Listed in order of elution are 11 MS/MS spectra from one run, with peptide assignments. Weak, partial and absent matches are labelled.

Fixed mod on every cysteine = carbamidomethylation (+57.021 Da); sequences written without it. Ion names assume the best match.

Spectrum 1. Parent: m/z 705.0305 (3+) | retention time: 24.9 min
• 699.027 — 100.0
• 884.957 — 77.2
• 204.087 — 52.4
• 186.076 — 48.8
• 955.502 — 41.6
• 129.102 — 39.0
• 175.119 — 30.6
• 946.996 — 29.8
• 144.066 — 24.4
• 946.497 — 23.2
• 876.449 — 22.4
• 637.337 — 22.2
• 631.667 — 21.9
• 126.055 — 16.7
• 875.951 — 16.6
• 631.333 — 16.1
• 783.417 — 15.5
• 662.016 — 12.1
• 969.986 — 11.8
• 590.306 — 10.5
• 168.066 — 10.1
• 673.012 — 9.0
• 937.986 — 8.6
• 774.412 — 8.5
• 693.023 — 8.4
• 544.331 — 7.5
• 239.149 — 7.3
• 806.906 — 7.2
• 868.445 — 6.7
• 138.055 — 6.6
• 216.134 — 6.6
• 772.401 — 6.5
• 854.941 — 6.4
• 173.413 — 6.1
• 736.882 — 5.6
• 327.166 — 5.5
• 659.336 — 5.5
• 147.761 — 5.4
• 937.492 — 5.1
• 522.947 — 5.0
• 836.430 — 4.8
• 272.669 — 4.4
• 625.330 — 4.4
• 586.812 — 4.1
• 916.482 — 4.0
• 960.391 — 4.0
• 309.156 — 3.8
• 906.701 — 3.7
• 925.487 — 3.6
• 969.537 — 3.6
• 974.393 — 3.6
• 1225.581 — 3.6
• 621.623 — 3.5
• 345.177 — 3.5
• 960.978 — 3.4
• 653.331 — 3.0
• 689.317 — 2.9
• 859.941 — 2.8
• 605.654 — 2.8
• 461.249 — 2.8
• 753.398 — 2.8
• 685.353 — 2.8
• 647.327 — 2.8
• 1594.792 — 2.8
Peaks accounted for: 175.12 is y(1); 544.33 is y(4); 272.67 is y(4)++; 736.88 is y(11)++; 772.40 is y(12)++; 836.43 is y(13)++; 884.96 is y(14)++; 590.31 is y(14)+++; 662.02 is y(16)+++; 345.18 is b(3); 969.99 is b(16)++; 875.95 is y(14)-H2O++; 876.45 is y(14)-NH3++; 327.17 is b(3)-H2O; 960.98 is b(16)-H2O++; 699.03 is parent-H2O+++
Best candidate: ESKPQAGT[HexNAc]ARPQDVNRR - 35%

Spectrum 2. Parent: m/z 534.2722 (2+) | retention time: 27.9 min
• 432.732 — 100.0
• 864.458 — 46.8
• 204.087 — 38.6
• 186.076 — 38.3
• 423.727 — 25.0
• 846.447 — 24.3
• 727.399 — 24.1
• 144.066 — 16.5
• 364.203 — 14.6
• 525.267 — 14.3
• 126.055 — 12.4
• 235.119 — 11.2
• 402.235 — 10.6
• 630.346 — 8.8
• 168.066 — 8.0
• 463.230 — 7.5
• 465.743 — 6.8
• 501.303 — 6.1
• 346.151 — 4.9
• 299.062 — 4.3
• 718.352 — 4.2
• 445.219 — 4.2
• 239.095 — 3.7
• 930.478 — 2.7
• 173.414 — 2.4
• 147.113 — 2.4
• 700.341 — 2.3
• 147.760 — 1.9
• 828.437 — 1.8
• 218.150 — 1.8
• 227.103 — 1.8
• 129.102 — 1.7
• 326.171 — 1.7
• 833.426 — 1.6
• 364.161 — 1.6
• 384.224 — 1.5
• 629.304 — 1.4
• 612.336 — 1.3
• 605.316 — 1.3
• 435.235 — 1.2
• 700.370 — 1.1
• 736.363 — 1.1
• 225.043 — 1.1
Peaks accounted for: 147.11 is y(1); 218.15 is y(2); 605.32 is y(4); 833.43 is y(6); 930.48 is y(7); 465.74 is y(7)++; 235.12 is b(2); 364.16 is b(3); 463.23 is b(4); 129.10 is y(1)-H2O; 346.15 is b(3)-H2O; 445.22 is b(4)-H2O; 435.24 is a(4); 525.27 is parent-H2O++
Best candidate: HPEVPS[HexNAc]AK - 30%

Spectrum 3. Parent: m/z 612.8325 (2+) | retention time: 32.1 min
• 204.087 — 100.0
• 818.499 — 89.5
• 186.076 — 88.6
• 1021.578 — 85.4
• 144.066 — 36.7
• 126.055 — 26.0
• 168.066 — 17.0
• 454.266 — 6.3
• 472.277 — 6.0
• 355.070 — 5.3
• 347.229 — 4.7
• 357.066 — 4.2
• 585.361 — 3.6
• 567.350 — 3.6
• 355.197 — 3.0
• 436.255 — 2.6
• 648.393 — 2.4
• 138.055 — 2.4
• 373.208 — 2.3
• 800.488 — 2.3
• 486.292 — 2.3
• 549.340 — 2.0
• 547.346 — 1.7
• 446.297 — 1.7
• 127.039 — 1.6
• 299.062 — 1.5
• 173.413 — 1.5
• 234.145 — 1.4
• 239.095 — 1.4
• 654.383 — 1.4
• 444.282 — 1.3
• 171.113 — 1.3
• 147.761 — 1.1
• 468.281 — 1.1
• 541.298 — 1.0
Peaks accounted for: 234.15 is y(2); 347.23 is y(3); 446.30 is y(4); 171.11 is b(2)
Best candidate: VAT[HexNAc]T[HexNAc]VISK - 40%

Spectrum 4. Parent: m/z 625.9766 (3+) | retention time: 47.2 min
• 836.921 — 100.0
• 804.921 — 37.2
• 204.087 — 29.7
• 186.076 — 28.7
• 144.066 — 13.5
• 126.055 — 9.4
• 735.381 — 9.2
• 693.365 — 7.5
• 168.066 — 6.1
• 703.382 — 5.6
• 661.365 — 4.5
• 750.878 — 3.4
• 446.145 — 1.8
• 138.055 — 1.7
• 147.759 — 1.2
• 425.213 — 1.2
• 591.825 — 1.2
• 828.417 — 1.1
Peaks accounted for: 693.37 is y(11)++; 750.88 is y(12)++; 661.37 is y(11)-CH4SO++
Best candidate: AT[HexNAc]DGALRPM[Oxidation]PT[HexNAc]APR - 40%

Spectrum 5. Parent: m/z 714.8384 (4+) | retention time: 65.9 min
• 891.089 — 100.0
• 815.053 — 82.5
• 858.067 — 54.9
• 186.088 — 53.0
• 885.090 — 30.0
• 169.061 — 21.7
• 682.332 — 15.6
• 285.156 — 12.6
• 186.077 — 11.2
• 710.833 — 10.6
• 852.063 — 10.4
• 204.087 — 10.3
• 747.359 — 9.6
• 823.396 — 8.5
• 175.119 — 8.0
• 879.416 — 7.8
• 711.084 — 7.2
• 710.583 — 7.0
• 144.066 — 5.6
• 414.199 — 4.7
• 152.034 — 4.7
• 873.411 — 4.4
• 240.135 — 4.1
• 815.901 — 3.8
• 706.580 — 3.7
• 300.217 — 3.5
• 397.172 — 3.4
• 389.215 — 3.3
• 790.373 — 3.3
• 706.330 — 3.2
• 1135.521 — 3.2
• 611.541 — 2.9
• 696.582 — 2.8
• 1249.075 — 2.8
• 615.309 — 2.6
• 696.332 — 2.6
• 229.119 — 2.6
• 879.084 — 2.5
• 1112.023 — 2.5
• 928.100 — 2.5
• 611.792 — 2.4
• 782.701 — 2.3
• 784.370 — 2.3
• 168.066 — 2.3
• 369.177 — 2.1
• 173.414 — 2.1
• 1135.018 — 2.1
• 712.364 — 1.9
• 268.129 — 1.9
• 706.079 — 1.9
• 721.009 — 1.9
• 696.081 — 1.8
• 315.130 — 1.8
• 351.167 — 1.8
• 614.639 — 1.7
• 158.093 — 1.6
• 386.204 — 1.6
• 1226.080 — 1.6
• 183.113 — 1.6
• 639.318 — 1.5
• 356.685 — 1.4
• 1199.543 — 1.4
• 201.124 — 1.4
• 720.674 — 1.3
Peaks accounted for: 175.12 is y(1); 389.22 is y(3); 615.31 is y(5); 712.36 is y(6); 356.69 is y(6)++; 815.90 is y(11)++; 639.32 is y(13)+++; 682.33 is y(14)+++; 720.67 is y(15)+++; 782.70 is y(16)+++; 815.05 is y(17)+++; 858.07 is y(18)+++; 891.09 is y(19)+++; 186.09 is b(2); 285.16 is b(3); 414.20 is b(4); 169.06 is b(2)-NH3; 268.13 is b(3)-NH3; 397.17 is b(4)-NH3; 158.09 is a(2); 386.20 is a(4); 710.58 is parent-NH3++++; 201.12 is int. VE-CO; 229.12 is int. VE; 710.83 is parent-NH3++++ M+1; 711.08 is parent-NH3++++ M+2; 721.01 is y(15)+++ M+1
Best candidate: GQVEPWDERET[HexNAc]RS[HexNAc]PAPPEVDR - 80%

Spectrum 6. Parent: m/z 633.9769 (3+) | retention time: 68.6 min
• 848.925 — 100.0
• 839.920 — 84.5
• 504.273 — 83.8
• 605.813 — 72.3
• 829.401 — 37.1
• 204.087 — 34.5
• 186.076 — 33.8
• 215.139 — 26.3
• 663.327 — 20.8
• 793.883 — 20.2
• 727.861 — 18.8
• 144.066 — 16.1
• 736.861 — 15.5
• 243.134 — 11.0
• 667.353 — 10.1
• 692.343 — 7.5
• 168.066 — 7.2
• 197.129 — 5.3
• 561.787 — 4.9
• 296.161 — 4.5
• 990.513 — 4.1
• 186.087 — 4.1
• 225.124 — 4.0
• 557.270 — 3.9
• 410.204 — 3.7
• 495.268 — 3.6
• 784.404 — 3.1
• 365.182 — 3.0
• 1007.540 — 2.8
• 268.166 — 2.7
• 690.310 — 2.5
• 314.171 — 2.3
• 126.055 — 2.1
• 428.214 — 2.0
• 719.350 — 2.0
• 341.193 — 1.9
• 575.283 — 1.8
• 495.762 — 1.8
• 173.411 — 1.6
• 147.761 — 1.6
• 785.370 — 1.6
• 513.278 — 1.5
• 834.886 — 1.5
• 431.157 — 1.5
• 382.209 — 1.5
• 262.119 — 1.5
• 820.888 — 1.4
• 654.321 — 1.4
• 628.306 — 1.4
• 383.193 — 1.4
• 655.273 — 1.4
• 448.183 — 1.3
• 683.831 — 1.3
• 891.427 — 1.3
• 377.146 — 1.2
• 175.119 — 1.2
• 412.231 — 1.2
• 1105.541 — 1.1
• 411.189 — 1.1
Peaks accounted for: 175.12 is y(1); 513.28 is y(5); 667.35 is y(7); 412.23 is y(8)++; 605.81 is y(10)++; 663.33 is y(11)++; 736.86 is y(12)++; 793.88 is y(13)++; 829.40 is y(14)++; 243.13 is b(2); 314.17 is b(3); 428.21 is b(4); 575.28 is b(5); 690.31 is b(6); 495.27 is y(5)-H2O; 654.32 is y(11)-H2O++; 727.86 is y(12)-H2O++; 785.37 is y(13)-NH3++; 820.89 is y(14)-NH3++; 225.12 is b(2)-H2O; 296.16 is b(3)-H2O; 410.20 is b(4)-H2O; 411.19 is b(4)-NH3; 557.27 is b(5)-H2O; 215.14 is a(2); 628.31 is parent-NH3+++; 377.15 is int. NFD; 448.18 is int. ANFD
Best candidate: ELANFDPS[HexNAc]RPGPPSGR - 50%

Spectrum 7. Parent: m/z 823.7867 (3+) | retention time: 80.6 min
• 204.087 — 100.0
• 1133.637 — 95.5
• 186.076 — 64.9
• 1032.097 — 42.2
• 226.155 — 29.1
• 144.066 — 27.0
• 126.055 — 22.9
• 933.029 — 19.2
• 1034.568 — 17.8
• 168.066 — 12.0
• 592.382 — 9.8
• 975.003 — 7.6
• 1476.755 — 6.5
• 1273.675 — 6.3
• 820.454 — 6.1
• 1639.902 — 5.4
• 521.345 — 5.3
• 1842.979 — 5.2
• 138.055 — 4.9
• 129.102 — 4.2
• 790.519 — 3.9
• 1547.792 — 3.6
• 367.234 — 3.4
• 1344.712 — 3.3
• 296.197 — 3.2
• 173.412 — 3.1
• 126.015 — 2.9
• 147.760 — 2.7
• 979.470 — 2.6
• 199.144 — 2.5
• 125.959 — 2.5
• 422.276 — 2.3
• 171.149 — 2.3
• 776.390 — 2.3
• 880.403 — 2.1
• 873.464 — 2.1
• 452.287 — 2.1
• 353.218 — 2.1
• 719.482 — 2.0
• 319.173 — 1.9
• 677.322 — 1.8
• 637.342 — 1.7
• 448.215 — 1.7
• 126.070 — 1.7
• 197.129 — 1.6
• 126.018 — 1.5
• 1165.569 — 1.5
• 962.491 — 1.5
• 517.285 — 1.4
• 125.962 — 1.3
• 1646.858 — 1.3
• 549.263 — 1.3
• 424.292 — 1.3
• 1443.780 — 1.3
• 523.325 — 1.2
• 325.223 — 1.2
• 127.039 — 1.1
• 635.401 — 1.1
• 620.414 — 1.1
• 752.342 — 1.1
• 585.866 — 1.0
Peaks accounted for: 319.17 is y(3); 448.22 is y(4); 752.34 is y(5); 880.40 is y(6); 979.47 is y(7); 1165.57 is y(9); 975.00 is y(15)++; 199.14 is b(2); 296.20 is b(3); 424.29 is b(4); 521.35 is b(5); 620.41 is b(6); 719.48 is b(7); 790.52 is b(8); 171.15 is a(2)
Best candidate: VVPKPVVAPT[HexNAc]LSVVQT[HexNAc]EGSR - 20%; or VVPKPVVAPT[HexNAc]LS[HexNAc]VVQTEGSR - 15%

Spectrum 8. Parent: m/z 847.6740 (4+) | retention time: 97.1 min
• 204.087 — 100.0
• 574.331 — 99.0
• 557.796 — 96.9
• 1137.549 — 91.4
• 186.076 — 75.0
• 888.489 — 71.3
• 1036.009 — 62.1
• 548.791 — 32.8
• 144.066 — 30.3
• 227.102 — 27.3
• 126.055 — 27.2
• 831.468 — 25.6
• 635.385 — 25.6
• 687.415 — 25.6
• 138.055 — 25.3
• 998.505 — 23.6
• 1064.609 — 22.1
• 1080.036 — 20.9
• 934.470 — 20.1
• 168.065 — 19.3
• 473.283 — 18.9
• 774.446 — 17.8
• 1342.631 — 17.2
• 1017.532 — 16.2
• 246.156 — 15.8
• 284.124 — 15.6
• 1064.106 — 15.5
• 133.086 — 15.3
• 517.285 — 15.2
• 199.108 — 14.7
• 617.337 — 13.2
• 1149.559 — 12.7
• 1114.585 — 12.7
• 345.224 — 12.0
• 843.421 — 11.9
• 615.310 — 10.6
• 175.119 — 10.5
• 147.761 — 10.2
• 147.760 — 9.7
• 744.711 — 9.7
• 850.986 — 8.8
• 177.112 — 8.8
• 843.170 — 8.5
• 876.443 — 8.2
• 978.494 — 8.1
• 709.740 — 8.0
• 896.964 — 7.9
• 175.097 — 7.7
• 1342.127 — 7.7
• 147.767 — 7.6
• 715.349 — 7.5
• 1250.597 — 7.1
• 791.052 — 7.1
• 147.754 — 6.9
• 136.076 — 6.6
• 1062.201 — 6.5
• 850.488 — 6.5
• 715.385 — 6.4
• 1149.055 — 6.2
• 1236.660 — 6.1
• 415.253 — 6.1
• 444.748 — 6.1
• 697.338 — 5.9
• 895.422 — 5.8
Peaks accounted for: 175.12 is y(1); 246.16 is y(2); 345.22 is y(3); 473.28 is y(4); 574.33 is y(5); 687.42 is y(6); 774.45 is y(7); 831.47 is y(8); 888.49 is y(9); 444.75 is y(9)++; 1017.53 is y(10); 1114.59 is y(11); 557.80 is y(11)++; 615.31 is y(12)++; 1236.66 is b(9); 876.44 is b(12)++; 998.51 is b(14)++; 1080.04 is b(15)++; 1137.55 is b(16)++; 791.05 is b(17)+++; 1250.60 is b(18)++; 548.79 is y(11)-H2O++; 1342.13 is b(21)-H2O++; 1342.63 is b(21)-NH3++; 843.17 is parent-H2O++++; 843.42 is parent-NH3++++; 199.11 is int. PE-CO; 227.10 is int. PE; 284.12 is int. PEG; 715.39 is int. PLT[HexNAc]SL; 136.08 is immonium Y
Best candidate: IRPLT[HexNAc]SLDHPQS[HexNAc]PFYDPEGGSITQVAR - 45%; or IRPLTS[HexNAc]LDHPQS[HexNAc]PFYDPEGGSITQVAR - 30%; or IRPLT[HexNAc]S[HexNAc]LDHPQSPFYDPEGGSITQVAR - 5%

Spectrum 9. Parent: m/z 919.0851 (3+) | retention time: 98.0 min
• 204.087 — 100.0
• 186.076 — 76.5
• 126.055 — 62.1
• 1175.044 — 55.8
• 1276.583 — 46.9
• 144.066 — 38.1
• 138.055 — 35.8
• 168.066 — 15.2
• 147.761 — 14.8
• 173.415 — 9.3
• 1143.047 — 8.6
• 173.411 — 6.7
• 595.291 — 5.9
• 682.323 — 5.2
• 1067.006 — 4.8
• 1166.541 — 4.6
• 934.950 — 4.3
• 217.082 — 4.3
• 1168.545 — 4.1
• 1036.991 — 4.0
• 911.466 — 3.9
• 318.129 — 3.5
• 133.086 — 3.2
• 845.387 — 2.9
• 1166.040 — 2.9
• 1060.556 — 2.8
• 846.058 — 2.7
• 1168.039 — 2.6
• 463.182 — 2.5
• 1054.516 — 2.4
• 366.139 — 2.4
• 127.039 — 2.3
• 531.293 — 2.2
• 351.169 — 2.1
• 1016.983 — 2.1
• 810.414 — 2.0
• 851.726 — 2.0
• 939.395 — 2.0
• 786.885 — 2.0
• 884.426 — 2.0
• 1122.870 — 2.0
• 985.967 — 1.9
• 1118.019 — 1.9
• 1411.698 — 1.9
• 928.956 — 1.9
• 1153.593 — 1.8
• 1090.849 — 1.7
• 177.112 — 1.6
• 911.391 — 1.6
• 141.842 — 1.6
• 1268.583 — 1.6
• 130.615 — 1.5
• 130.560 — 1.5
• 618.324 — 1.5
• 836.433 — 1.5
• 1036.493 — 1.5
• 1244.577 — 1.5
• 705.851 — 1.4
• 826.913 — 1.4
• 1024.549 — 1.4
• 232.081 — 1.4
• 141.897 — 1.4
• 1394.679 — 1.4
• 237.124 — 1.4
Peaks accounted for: 351.17 is y(3); 595.29 is y(5); 682.32 is y(6); 810.41 is y(7); 911.47 is y(8); 1024.55 is y(9); 1153.59 is y(10); 705.85 is y(12)++; 826.91 is y(14)++; 884.43 is y(15)++; 1036.49 is y(16)++; 1118.02 is y(17)++; 217.08 is b(2); 531.29 is y(5)-CH4SO; 618.32 is y(6)-CH4SO
Best candidate: TDT[HexNAc]YT[HexNAc]DEIQEEITKSPFM[Oxidation]GK - 25%; or T[HexNAc]DTYT[HexNAc]DEIQEEITKSPFM[Oxidation]GK - 10%

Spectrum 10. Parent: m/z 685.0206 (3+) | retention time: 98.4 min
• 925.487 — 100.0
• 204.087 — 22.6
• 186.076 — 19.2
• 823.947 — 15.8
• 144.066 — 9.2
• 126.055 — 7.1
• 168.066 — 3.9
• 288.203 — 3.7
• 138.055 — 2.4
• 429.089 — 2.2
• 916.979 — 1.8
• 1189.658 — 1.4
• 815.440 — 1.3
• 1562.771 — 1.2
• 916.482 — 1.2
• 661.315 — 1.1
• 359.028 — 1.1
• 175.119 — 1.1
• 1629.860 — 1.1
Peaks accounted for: 175.12 is y(1); 288.20 is y(2); 661.32 is b(4)
Best candidate: ART[HexNAc]EPNSFLT[HexNAc]IELR - 20%; or ART[HexNAc]EPNS[HexNAc]FLTIELR - 10%; or ART[HexNAc]EPN[HexNAc]SFLTIELR - 5%

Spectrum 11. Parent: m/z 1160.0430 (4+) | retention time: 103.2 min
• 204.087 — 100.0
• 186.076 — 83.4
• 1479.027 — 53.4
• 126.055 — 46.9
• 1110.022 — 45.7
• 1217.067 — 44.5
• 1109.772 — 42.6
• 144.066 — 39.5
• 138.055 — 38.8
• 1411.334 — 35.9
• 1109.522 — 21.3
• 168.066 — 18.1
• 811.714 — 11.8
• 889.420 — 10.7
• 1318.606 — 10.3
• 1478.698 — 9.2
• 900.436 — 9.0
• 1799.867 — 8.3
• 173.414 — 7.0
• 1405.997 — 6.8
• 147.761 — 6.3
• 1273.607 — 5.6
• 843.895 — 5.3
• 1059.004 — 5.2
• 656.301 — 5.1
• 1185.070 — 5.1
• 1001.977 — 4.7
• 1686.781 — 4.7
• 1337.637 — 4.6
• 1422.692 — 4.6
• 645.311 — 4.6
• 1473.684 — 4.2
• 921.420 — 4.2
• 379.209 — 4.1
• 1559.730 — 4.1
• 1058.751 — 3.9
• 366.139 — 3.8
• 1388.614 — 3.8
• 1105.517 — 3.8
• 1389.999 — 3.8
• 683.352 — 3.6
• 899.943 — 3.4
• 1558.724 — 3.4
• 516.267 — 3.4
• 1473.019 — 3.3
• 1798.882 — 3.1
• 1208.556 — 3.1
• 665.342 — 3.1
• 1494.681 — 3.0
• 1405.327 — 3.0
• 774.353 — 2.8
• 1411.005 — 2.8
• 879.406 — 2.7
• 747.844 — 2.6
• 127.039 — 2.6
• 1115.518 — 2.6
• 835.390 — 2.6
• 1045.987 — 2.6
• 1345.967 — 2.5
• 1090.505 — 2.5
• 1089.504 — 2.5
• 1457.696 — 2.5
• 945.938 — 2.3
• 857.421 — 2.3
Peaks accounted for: 379.21 is y(3); 516.27 is y(4); 645.31 is y(5); 774.35 is y(6); 921.42 is y(7); 1494.68 is y(12); 747.84 is y(12)++; 889.42 is y(15)++; 1045.99 is y(18)++; 1089.50 is y(19)++; 1217.07 is y(22)++; 811.71 is y(22)+++; 1273.61 is y(23)++; 1337.64 is y(24)++; 1422.69 is y(26)++; 683.35 is b(6); 1115.52 is b(10); 857.42 is y(15)-CH4SO++; 1185.07 is y(22)-CH4SO++; 1208.56 is y(22)-NH3++; 665.34 is b(6)-H2O
Best candidate: TPFVTHPGYDT[HexNAc]GN[HexNAc]GIQLPGTSGQQPSVGQQM[Oxidation]IFEEHGFR - 35%

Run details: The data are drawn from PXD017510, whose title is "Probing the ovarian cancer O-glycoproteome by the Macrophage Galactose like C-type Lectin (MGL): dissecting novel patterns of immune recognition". The specimen is from Homo sapiens. The study probes the ovarian cancer O-glycoproteome for Tn-carrying glycopeptides that bind the dendritic cell lectin MGL, using lectin weak affinity chromatography with MGL or VVA on glycoengineered ovarian cancer cells (COSMC knockout SimpleCells) and tumor tissues. These runs are VVA-enriched glycopeptides from total cell lysate or secretome of two ovarian cancer cell lines. Conditions of this sample: strain: OVCAR-3; material: secretome (conditioned culture medium); genotype: COSMC knockout (SimpleCell); medium: RPMI 1640 with 10% fetal calf serum; health: ovarian cancer; extract: VVA lectin weak affinity chromatography Tn-glycopeptide enrichment. The proteins underwent trypsin digestion. Fragmentation: HCD; instrument: Orbitrap Fusion.